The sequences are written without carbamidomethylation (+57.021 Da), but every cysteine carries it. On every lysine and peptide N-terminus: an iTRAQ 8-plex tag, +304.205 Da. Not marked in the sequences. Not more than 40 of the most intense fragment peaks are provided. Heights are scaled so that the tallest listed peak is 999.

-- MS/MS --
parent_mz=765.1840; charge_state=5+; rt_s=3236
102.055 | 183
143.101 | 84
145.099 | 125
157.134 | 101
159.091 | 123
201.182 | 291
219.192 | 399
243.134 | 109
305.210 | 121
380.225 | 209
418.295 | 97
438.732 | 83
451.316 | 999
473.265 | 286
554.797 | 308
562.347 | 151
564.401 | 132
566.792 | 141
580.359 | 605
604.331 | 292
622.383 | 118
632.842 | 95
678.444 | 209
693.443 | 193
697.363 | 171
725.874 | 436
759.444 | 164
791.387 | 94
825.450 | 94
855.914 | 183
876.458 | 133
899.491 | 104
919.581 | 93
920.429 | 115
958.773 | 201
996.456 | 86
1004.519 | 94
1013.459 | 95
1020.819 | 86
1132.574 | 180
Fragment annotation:
| m/z | ion |
|---|---|
| 451.316 | y1 |
| 580.359 | y2 |
| 693.443 | y3 |
| 825.450 | y12++ |
| 622.383 | b3 |
| 759.444 | b4 |
| 380.225 | b4++ |
| 473.265 | b5++ |
| 554.797 | b6++ |
| 604.331 | b7++ |
| 632.842 | b8++ |
| 697.363 | b9++ |
| 725.874 | b10++ |
| 791.387 | b11++ |
| 855.914 | b12++ |
| 920.429 | b13++ |
| 1013.459 | b15++ |
| 958.773 | b22+++ |
| 996.456 | b23+++ |
| 562.347 | y2-H2O |
| 243.134 | internal-LE |
| 102.055 | immonium E |
| 159.091 | immonium W |
| 305.210 | whole tag |
Leading candidate: AFVHWYVGEGMEEGEFTEAREDLAALEK (prob. 99%)
Chemical formula: C158[13C]14H257N41[15N]2O53S; Theoretical neutral mass: 3820.8868 Da; Matched intensity: 70%; Backbone bonds with an ion: 18 of 27; Residues whose order the peaks leave open: A1-V3, G14-E15, T17-D22

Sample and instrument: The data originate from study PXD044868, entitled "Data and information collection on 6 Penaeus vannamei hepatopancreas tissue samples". Organism of origin: Penaeus vannamei. Experimental condition: material: hepatopancreas; treatment: white spot syndrome virus infection; time: 12 h post infection. Proteolysis: trypsin. The instrument in this experiment was Q Exactive HF.